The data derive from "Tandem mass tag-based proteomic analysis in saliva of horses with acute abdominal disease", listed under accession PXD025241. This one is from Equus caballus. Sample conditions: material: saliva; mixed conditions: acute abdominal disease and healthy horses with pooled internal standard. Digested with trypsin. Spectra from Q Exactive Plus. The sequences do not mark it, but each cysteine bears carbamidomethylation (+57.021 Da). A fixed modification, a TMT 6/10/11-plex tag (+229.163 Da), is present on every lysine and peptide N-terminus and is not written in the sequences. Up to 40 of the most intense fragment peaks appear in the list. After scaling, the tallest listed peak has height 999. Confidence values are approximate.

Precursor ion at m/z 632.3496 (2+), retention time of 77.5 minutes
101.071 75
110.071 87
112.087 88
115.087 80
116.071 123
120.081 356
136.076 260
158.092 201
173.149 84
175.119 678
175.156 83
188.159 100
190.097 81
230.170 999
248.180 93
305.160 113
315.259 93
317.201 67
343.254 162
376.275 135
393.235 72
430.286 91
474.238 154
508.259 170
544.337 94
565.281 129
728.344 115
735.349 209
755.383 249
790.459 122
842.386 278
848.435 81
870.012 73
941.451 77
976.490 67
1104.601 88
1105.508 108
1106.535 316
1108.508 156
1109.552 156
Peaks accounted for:
101.071: imm Q
112.087: imm R-NH3
120.081: imm F
158.092: y1-NH3
175.119: y1
230.170: tag ion
474.238: b2
735.349: b4
790.459: y6
848.435: b5
976.490: b6
Likeliest peptide: EDFNIQLR (very strong)
Formula: C53[13C]4H91N14[15N]O17; Precursor mass error: +1.9 ppm; Share of listed intensity explained: 45%; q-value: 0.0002; Protein's organism: Equus caballus; Neutral mass: 1262.685 Da; Peptide ends: one end was not made by the enzyme